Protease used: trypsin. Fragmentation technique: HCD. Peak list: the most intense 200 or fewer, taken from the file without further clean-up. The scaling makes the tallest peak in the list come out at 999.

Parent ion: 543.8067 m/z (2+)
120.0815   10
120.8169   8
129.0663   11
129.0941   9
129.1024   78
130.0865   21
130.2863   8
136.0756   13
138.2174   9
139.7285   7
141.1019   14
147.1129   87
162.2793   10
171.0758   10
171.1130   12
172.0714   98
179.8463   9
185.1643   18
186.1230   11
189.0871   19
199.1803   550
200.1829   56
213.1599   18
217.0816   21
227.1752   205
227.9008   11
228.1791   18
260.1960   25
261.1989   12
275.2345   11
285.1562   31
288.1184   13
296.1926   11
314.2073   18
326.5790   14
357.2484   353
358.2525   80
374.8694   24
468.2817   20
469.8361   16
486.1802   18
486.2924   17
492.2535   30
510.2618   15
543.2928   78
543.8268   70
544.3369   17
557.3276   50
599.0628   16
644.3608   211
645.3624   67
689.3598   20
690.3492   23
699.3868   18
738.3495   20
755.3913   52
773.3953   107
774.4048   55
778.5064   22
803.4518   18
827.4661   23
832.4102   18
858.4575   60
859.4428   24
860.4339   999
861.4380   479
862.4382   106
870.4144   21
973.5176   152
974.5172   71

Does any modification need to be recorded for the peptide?
Reportable modification: yes; deamidation on Q7.

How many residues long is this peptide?
The peptide is 10 residues long.

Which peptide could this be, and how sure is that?
LLSESAQ[Deamidated]PLK (0.99)

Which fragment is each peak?
129.1024 [y1-H2O], 130.0865 [y1-NH3], 147.1129 [y1], 189.0871 [int SE-CO], 199.1803 [a2], 200.1829 [a2 M+1], 217.0816 [int SE], 227.1752 [b2], 228.1791 [b2 M+1], 260.1960 [y2], 288.1184 [int ESA], 296.1926 [b3-H2O], 314.2073 [b3], 357.2484 [y3], 358.2525 [y3 M+1], 468.2817 [y4-H2O], 486.2924 [y4], 557.3276 [y5], 644.3608 [y6], 645.3624 [y6 M+1], 755.3913 [y7-H2O], 773.3953 [y7], 774.4048 [y7 M+1], 860.4339 [y8], 861.4380 [y8 M+1], 862.4382 [y8 M+2], 973.5176 [y9], 974.5172 [y9 M+1]

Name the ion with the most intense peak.
m/z 860.4339 = y8; the last 8 residues (SESAQPLK), charge 1+.

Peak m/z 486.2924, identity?
Identity of m/z 486.2924: y4 - the last 4 residues (QPLK), charge 1+.